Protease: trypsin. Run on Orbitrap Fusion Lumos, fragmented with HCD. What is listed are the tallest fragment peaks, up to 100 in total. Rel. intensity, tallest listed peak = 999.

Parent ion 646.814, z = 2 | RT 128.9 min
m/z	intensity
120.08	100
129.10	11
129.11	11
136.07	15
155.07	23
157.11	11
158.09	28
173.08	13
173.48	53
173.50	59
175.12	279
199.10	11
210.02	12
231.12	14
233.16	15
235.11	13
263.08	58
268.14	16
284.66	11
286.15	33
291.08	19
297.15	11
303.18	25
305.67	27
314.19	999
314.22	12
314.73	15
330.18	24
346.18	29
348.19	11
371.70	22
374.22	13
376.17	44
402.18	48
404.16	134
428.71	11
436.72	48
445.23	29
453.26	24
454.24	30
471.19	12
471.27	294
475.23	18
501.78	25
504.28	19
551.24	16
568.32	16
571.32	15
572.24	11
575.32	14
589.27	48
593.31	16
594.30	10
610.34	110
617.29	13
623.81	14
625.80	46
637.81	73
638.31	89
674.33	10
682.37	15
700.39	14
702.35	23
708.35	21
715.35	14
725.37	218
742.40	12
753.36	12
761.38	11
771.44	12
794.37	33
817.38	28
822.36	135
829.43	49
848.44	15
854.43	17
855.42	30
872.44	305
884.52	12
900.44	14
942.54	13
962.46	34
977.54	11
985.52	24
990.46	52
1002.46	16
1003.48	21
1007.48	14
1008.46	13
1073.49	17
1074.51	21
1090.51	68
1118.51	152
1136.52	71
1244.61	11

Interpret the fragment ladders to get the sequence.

Precursor at m/z 646.814 and 2+, hence neutral mass 1291.613 Da.

y series, C-terminal end first, starting from the mass of water plus a proton (19.018):
y1 175.12: +156.10 = R
y2 303.18: +128.06 = Q
y3 374.22: +71.04 = A
y4 471.27: +97.05 = P
y6 742.40: +271.13 = possibly D + R (order not shown)
Mass difference, last y ion to MH+: 550.22 = unidentified residues

b ladder, read from the N-terminal end, beginning with a proton (1.007):
b? 291.08: +290.07 = unidentified residues
b? 404.16: +113.08 = L/I
b? 551.24: +147.08 = F
b? 822.36: +271.12 = possibly D + R (order not shown)
b? 990.46: +168.10 = possibly A + P (order not shown)
b? 1118.51: +128.05 = Q
Beyond the last b ion, up to the whole peptide (MH+, less water): 156.10 = R

These singly charged ions give only part of the sequence: [gap 290.07]LF[gap 271.12]PAQR. L stands for leucine or isoleucine, which have the same mass.

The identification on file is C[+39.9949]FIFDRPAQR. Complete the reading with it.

C[+39.9949]F accounts for the 290.07 gap (calc. 290.073).
DR accounts for the 271.12 gap (calc. 271.128).
Total: 1291.613 Da calculated, 1291.613 Da from the precursor.

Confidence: 90%
Fragment assignments: imm(F) (120.08), imm(R) (129.11), y(1)-H2O (157.11), y(1)-NH3 (158.09), y(1) (175.12), a(2) (263.08), y(2)-NH3 (286.15), b(2) (291.08), internal-PAQ (297.15), y(2) (303.18), y(5)-NH3 2+ (305.67), y(5) 2+ (314.19), y(6) 2+ (371.70), y(3) (374.22), a(3) (376.17), b(3) (404.16), y(7)-NH3 2+ (436.72), y(7) 2+ (445.23), y(4)-H2O (453.26), y(4)-NH3 (454.24), y(4) (471.27), y(8) 2+ (501.78), b(4) (551.24), y(9) 2+ (575.32), y(5)-NH3 (610.34), prec-H2O 2+ (637.81), prec-NH3 2+ (638.31), y(6)-NH3 (725.37), y(6) (742.40), a(6) (794.37), b(6) (822.36), y(7)-NH3 (872.44), y(8)-NH3 (985.52), b(8) (990.46), a(9) (1090.51), b(9) (1118.51)